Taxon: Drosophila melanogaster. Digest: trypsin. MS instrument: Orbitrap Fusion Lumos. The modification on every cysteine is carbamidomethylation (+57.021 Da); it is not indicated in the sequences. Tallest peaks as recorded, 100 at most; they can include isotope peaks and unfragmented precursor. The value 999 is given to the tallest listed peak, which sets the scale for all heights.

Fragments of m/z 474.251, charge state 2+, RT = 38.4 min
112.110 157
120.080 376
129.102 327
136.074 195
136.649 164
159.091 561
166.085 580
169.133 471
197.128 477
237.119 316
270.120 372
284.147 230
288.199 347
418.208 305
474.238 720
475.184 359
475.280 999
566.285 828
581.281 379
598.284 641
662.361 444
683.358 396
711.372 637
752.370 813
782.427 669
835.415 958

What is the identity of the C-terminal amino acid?
Phenylalanine, F.

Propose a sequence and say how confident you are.
ERPNTLAF (95%)

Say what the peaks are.
120.080 -> immonium F | 166.085 -> y(1) | 237.119 -> y(2) | 598.284 -> b(5) | 662.361 -> y(6) | 711.372 -> b(6) | 782.427 -> b(7)

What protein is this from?
Transcription factor kayak, isoforms A/B/F (kay, P21525), residues 667 to 674 (not unique: other genes encoding it, 1).